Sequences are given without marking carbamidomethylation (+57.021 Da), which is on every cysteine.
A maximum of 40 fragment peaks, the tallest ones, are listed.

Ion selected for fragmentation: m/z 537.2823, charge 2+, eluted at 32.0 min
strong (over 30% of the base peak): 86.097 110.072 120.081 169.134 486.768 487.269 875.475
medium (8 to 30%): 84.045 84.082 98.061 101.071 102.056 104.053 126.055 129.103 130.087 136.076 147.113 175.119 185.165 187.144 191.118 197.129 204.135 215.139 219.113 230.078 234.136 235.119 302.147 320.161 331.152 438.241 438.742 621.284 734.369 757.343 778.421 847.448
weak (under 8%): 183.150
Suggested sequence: HPNFNFIGK, probability 0.99
Elemental formula: C51H72N14O12
Mass error: +4.3 ppm
Matched intensity: 43%
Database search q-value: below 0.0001
Observed mass: 1072.550 Da
Order taken from the database: H1-P2, N3-F6
What each peak is: 84.082 imm. K-NH3, 86.097 imm. L/I, 110.072 imm. H, 120.081 imm. F, 129.103 y1-H2O+, 130.087 y1-NH3+, 147.113 y1+, 204.135 y2+, 235.119 b2+, 331.152 b3-H2O+, 757.343 b6+

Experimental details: The peptides result from digestion with trypsin. These are HCD spectra.